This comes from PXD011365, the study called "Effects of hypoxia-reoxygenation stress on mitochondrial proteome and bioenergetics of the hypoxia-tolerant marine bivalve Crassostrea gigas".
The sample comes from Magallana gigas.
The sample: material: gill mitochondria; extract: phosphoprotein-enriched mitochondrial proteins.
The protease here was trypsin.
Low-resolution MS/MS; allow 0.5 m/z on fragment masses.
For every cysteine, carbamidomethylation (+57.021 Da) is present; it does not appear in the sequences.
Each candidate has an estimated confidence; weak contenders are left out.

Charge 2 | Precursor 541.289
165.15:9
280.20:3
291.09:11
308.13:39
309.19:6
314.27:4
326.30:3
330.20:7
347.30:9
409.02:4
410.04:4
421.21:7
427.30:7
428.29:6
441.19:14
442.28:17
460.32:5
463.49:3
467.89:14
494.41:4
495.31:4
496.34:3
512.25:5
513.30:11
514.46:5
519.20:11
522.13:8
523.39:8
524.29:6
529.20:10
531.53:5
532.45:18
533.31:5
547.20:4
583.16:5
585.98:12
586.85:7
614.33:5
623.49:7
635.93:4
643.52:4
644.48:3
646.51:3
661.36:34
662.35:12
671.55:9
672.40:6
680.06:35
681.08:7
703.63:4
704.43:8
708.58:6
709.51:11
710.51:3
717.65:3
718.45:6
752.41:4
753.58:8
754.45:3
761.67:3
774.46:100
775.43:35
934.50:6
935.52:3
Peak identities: 347.30 [y3 +SLK]; 460.32 [y4 +L]; 661.36 [y6 +NS]; 774.46 [y7 +I]; 934.50 [y8 +C]; 467.89 [y8++]; 308.13 [b2 +FC]; 421.21 [b3 +I]; 330.20 [y3-NH3]; 442.28 [y4-H2O]; 529.20 [y5-H2O]; 291.09 [b2-NH3]; 718.45 [b6-NH3]; 280.20 [a2]; 532.45 [p-H2O++]; 662.35 [y6 M+1]; 775.43 [y7 M+1]
Candidate: FCINSLSLK (0.99)
Modified residues: only the fixed ones
Molecular formula: C48H80N12O14S
Explained intensity: 52%
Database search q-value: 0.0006
Order taken from the database: N4-S5, S7-K9